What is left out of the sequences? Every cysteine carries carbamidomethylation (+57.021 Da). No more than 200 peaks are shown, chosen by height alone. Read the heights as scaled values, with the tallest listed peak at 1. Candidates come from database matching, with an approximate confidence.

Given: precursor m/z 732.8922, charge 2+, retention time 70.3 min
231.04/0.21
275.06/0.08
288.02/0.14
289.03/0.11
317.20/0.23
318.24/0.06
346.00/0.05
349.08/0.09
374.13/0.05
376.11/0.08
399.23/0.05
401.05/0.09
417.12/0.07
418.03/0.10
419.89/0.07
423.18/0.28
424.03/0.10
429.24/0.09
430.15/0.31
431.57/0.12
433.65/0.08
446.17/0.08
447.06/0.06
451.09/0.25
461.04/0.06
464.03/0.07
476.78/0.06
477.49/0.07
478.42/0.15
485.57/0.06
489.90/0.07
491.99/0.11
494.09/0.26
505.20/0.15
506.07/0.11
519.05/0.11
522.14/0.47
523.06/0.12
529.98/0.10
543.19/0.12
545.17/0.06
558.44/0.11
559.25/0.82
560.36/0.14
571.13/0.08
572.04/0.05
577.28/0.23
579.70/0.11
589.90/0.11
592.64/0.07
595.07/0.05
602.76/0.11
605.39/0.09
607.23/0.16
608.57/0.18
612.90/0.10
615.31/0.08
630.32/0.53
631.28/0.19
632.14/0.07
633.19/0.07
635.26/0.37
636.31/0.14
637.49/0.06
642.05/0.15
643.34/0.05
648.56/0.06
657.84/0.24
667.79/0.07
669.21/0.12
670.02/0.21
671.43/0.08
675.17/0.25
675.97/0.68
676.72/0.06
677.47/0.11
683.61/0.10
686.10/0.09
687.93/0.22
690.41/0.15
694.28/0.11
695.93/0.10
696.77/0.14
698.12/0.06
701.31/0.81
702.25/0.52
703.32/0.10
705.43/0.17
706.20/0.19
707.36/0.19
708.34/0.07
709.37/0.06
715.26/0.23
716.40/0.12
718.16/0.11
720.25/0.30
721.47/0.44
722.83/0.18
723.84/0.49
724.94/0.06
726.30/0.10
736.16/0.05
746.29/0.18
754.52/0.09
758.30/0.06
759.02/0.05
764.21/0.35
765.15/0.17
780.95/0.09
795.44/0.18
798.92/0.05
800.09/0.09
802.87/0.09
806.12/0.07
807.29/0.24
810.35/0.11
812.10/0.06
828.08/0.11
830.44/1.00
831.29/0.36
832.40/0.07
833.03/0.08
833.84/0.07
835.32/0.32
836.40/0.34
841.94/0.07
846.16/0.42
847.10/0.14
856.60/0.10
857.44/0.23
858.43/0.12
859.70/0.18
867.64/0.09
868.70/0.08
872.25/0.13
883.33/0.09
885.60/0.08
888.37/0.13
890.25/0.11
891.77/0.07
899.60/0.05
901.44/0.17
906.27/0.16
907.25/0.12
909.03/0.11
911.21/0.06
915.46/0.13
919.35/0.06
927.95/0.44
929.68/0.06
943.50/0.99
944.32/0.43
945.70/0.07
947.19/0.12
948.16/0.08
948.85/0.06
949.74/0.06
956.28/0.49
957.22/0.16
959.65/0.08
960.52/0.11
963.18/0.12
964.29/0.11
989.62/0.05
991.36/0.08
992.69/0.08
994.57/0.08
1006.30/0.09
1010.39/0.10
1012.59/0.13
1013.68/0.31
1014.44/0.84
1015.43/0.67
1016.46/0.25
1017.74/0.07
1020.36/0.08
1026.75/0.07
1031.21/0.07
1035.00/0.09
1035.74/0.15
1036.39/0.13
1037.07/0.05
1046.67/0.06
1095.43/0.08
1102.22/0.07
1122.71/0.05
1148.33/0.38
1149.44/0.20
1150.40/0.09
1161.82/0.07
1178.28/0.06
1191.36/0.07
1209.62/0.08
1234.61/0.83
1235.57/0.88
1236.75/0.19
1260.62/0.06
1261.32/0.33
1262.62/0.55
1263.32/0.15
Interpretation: MVGYALEAAEILGK, 0.99
Precursor error: +0.3 ppm | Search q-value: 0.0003 | Residues whose order the peaks leave open: M1-V2, L12-K14
Identified fragments:
ion	m/z
y(3)	317.20
y(4)	430.15
y(5)	559.25
y(6)	630.32
y(7)	701.31
y(8)	830.44
y(9)	943.50
y(10)	1014.44
y(12)	1234.61
b(2)	231.04
b(3)	288.02
b(4)	451.09
b(5)	522.14
b(6)	635.26
b(7)	764.21
b(8)	835.32
b(9)	906.27
b(11)	1148.33
b(7)-H2O	746.29
b(9)-H2O	888.37
a(6)	607.23
precursor-H2O²⁺	723.84
b(5) M+1	523.06
y(5) M+1	560.36
y(6) M+1	631.28
b(6) M+1	636.31
b(7) M+1	765.15
y(8) M+1	831.29
b(9) M+1	907.25
y(9) M+1	944.32
y(10) M+1	1015.43
b(11) M+1	1149.44

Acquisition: Digestion of the proteins employed trypsin. Fragmentation technique: CID. Low-resolution MS/MS; allow 0.5 m/z on fragment masses.